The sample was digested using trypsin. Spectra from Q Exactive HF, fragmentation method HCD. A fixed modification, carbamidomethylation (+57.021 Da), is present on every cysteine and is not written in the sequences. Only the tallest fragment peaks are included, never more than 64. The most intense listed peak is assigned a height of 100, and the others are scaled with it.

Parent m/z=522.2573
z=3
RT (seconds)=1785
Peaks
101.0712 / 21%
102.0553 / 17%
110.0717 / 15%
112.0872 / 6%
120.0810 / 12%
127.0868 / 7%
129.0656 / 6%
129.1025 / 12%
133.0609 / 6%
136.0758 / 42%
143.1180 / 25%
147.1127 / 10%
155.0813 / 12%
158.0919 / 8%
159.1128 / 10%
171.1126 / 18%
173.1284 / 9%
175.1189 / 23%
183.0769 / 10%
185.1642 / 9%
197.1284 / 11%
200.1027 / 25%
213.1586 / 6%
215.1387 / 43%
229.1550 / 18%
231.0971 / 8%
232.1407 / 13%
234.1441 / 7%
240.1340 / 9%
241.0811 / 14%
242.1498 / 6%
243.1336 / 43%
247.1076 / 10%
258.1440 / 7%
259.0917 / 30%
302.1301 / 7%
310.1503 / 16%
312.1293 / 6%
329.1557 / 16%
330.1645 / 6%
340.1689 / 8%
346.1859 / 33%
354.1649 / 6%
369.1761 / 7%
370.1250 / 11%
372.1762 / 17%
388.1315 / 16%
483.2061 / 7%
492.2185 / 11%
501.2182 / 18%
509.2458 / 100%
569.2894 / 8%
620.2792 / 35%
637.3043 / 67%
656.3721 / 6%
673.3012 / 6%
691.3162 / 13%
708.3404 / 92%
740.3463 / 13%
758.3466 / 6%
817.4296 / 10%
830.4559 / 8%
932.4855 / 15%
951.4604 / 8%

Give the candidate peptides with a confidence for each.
{"IEEELGSVAQYNGR": "high"}

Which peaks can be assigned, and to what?
101.07 imm(Q); 102.06 imm(E); 112.09 imm(R-NH3); 136.08 imm(Y); 143.12 int LG-CO; 158.09 y1-NH3+; 171.11 int LG; 175.12 y1+; 200.10 int AQ; 215.14 a2+; 231.10 int EE-CO; 232.14 y2+; 240.13 int LGS-H2O; 241.08 int EE-H2O; 243.13 b2+; 258.14 int LGS; 259.09 int EE; 329.16 y3-NH3+; 346.19 y3+; 354.16 b3-H2O+; 370.13 int EEE-H2O; 372.18 b3+; 388.13 int EEE; 483.21 b4-H2O+; 492.22 y4-NH3+; 501.22 b4+; 509.25 y4+; 620.28 y5-NH3+; 637.30 y5+; 691.32 y6-NH3+; 708.34 y6+; 740.35 b7-H2O+; 951.46 y9+

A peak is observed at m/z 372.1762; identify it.
At m/z 372.1762 the ion is b3+, which denotes the first 3 residues (IEE), charge 1+.